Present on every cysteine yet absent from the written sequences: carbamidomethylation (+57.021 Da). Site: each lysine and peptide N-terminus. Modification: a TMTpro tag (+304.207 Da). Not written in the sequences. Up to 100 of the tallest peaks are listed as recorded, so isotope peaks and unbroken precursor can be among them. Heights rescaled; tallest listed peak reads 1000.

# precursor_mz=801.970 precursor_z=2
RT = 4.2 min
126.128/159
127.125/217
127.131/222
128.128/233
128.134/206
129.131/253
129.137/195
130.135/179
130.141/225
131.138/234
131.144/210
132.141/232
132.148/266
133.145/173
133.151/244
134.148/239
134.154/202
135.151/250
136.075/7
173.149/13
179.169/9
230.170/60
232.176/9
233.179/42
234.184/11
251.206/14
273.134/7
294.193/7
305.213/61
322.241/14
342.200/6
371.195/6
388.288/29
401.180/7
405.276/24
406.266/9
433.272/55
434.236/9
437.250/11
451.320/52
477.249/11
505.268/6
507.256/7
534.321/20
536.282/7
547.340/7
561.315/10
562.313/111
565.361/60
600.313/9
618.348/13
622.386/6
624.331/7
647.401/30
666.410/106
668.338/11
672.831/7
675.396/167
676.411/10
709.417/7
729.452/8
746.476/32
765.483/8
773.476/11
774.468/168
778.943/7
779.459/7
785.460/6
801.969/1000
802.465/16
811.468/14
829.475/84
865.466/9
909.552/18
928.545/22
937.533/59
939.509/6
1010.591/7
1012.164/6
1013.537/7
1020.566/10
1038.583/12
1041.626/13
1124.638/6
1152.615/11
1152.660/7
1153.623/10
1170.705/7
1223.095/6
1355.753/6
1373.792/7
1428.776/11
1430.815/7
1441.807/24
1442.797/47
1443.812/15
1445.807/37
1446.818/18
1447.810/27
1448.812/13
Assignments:
tag reporter: 126.128
tag reporter: 127.125
tag reporter: 127.131
tag reporter: 128.128
tag reporter: 128.134
tag reporter: 129.131
tag reporter: 129.137
tag reporter: 130.135
tag reporter: 130.141
tag reporter: 131.138
tag reporter: 131.144
tag reporter: 132.141
tag reporter: 132.148
tag reporter: 133.145
tag reporter: 133.151
tag reporter: 134.148
tag reporter: 134.154
tag reporter: 135.151
Y immonium: 136.075
intact tag: 305.213
internal ELV: 342.200
a1: 405.276
b1: 433.272
y1: 451.320
internal ELVY: 505.268
a2: 534.321
b2: 562.313
y2: 565.361
a3: 647.401
y3: 666.410
b3: 675.396
a4: 746.476
b4: 774.468
parent^2: 801.969
parent^2 iso1: 802.465
y4-18: 811.468
y4: 829.475
y5: 928.545
b5: 937.533
a6: 1010.591
b6-18: 1020.566
b6: 1038.583
y6: 1041.626
b7: 1152.615
y7-18: 1152.660
b7 iso1: 1153.623
Sequences that fit:
- QELVYTNK - almost certain
Calculated mass: 1601.9274 Da
Matched intensity: 90%
Cleavages seen: 7 of 7
Organism: Homo sapiens
Order not fixed by the main ion series: none

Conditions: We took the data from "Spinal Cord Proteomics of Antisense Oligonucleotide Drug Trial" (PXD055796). Organism of origin: Homo sapiens. Peptides were generated by digestion with trypsin. Instrument: Orbitrap Astral, HCD.